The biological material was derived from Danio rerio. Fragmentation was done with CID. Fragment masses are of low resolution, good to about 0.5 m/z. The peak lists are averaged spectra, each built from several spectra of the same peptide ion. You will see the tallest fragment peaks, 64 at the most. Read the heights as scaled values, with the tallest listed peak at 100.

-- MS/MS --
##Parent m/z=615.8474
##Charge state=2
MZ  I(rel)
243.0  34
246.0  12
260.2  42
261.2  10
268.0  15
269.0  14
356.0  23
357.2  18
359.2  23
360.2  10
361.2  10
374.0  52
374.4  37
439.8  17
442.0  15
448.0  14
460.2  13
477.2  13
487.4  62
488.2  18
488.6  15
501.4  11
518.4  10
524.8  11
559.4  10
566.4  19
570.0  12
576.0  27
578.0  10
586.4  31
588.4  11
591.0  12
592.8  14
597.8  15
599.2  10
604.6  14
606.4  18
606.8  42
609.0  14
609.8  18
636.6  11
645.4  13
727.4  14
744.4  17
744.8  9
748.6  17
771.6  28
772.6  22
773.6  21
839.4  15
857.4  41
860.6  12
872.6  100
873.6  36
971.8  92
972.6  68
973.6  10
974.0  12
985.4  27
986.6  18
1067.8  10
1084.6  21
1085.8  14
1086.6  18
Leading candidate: VC(+57.02)VTGQVIQVK
Match probability: 0.99
Calculated mass: 1229.6802 Da; Matched intensity: 51%; Bonds covered: 9 of 10; Residues the ladder does not order: G5-Q6
Explained peaks: {"260.2": "b2+", "359.2": "b3+", "374.0": "y3+", "460.2": "b4+", "487.4": "y4+", "488.2": "y4+ isotope", "566.4": "y10++", "586.4": "y5+", "606.8": "parent-H2O++", "645.4": "b6+", "727.4": "b7-NH3+", "744.4": "b7+", "771.6": "y7+", "839.4": "b8-H2O+", "857.4": "b8+", "872.6": "y8+", "873.6": "y8+ isotope", "971.8": "y9+", "985.4": "b9+", "986.6": "b9+ isotope", "1084.6": "b10+"}